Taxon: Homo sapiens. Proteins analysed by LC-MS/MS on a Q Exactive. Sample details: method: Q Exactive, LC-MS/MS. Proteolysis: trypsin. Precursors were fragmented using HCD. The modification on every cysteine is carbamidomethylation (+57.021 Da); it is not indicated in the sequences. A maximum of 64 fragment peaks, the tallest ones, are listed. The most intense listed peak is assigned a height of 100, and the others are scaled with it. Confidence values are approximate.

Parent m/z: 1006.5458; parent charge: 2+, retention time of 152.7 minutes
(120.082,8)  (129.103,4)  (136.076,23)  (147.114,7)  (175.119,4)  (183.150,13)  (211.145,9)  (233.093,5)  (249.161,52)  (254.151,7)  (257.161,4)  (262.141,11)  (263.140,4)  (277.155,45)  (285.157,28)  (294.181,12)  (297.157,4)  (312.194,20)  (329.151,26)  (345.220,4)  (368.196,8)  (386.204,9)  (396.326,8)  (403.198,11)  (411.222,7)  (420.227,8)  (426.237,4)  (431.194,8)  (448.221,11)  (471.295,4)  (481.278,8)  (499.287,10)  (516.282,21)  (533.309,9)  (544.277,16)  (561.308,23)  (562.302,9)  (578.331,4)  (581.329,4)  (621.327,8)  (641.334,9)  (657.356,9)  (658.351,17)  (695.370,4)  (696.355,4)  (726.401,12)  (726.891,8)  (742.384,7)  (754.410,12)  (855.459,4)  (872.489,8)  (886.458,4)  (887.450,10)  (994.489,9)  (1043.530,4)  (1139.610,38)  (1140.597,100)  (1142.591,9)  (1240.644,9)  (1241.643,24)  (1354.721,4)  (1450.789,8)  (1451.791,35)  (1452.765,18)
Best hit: YILGNPLTPGVTQ[+0.9840]GPQIDK (60%) or YILGNPLTPGVTQGPQ[+0.9840]IDK (40%)
Too few site-determining ions to place the modification firmly.
Neutral mass: 2011.077 Da
Annotated peaks for the leading candidate: [(1140.597, "y11"), (249.161, "a2"), (277.155, "b2"), (1451.791, "y14"), (285.157, "internal LGN"), (1241.643, "y12"), (561.308, "b5"), (136.076, "immonium Y"), (312.194, "internal PLT"), (658.351, "b6"), (544.277, "b5-NH3"), (183.150, "internal PL-CO"), (726.401, "y14²⁺"), (294.181, "internal PLT-H2O"), (754.410, "b7-NH3"), (262.141, "y2"), (887.450, "y8"), (211.145, "internal PL"), (533.309, "a5"), (657.356, "y6"), (641.334, "b6-NH3"), (621.327, "y12²⁺"), (872.489, "b8"), (147.114, "y1"), (254.151, "internal PGV"), (1354.721, "y13"), (855.459, "b8-NH3"), (426.237, "internal NPLT"), (129.103, "y1-H2O"), (1043.530, "y10")]